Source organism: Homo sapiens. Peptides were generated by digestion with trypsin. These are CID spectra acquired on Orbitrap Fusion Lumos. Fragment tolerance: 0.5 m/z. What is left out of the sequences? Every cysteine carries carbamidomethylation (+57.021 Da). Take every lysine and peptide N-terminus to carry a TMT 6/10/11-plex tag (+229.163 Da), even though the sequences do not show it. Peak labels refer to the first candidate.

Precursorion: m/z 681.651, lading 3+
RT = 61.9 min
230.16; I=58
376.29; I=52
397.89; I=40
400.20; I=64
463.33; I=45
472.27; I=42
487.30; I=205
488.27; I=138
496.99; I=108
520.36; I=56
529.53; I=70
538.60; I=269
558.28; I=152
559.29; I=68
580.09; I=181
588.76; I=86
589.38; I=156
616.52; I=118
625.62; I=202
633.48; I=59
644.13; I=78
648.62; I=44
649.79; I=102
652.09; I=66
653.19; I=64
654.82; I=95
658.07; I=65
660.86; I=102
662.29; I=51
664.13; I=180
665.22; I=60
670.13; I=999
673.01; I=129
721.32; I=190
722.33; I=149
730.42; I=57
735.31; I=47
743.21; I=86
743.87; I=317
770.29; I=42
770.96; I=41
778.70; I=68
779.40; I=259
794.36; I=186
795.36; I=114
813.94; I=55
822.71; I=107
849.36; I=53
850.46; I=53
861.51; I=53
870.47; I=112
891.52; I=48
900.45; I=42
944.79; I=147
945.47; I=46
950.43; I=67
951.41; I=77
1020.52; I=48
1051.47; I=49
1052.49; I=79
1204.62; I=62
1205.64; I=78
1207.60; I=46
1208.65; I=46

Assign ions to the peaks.
487.30 is y4 | 558.28 is y5 | 721.32 is y6 | 849.36 is y7 | 950.43 is y8 | 1051.47 is y9 | 625.62 is y11++ | 794.36 is b5 | 891.52 is b6 | 496.99 is b7++ | 743.21 is b11++ | 822.71 is b13++ | 944.79 is b15++ | 616.52 is y11-H2O++ | 588.76 is b9-H2O++ | 559.29 is y5 M+1 | 795.36 is b5 M+1

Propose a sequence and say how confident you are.
STM[Oxidation]DNPTTTQYASLMH, probability 99%

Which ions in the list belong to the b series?
b5, b6, b7, b11, b13 and b15.

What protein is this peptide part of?
Dynein light chain roadblock-type 1 (DYNLRB1, Q9NP97), residues 32 to 47.